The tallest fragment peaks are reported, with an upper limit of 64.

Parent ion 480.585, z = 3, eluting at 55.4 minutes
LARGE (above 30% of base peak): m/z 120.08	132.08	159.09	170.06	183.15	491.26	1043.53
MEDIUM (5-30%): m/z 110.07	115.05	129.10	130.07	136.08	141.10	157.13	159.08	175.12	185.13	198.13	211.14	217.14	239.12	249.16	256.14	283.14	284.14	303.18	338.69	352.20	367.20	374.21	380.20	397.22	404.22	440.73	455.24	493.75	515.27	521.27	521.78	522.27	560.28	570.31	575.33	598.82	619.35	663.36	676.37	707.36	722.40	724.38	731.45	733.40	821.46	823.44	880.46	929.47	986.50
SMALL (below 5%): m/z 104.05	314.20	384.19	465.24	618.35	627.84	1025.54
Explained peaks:
175.12	y1
303.18	y2
404.22	y3
491.26	y4
733.40	y5
367.20	y5++
880.46	y6
440.73	y6++
1043.53	y7
522.27	y7++
284.14	b2
397.22	b3
560.28	b4
707.36	b5
256.14	a2
183.15	PI-CO internal
211.14	PI internal
374.21	PIY internal
521.27	PIYF internal
120.08	imm(F)
136.08	imm(Y)
159.09	imm(W)
Interpretation: WPIYFK(+114.04)STQR (high, 99%)
Modifications: a diglycine remnant of ubiquitin on K6
Formula: C68H98N18O17
Theoretical neutral mass: 1438.7357 Da
Share of listed intensity explained: 54%
Backbone bonds with an ion: 8 of 9
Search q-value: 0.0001
Protein's organism: Mus musculus

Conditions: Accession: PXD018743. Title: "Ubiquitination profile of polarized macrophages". The biological material was derived from Mus musculus. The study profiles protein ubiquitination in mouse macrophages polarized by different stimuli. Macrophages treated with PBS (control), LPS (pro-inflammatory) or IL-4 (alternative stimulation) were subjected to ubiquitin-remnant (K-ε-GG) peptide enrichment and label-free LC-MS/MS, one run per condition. Digestion protease: trypsin. Run on Q Exactive, fragmented with HCD.